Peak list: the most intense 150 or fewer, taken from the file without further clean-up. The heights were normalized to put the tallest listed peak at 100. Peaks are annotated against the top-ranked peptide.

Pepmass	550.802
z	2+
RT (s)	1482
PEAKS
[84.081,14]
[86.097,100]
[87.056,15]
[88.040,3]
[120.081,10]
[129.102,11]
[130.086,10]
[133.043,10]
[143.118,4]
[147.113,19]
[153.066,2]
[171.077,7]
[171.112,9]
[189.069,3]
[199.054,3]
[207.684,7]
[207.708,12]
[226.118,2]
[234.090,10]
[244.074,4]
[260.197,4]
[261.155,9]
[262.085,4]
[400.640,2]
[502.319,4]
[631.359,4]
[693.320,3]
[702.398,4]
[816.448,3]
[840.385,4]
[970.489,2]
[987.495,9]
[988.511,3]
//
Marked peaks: 147.11 = y(1) | 260.20 = y(2) | 502.32 = y(4) | 631.36 = y(5) | 702.40 = y(6) | 816.45 = y(7) | 987.50 = y(9) | 171.11 = b(2) | 129.10 = y(1)-18 | 130.09 = y(1)-17 | 970.49 = y(9)-17 | 143.12 = a(2) | 84.08 = imm. K-17 | 86.10 = imm. L/I | 87.06 = imm. N
Candidates:
  LGNNAEELIK (confidence 99%)
Formula: C47H81N13O17
Cleavages seen: 8 of 9
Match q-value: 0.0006
Source protein: SLPTX21 (A0A646QI42)
Neutral mass: 1099.589 Da
Order taken from the database: E7-L8

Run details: This sample is of Hemiscolopendra marginata origin. Sample conditions: material: whole venom; treatment: spiked with E. coli protein standards. The protease used was trypsin. Instrument for these spectra: Q Exactive.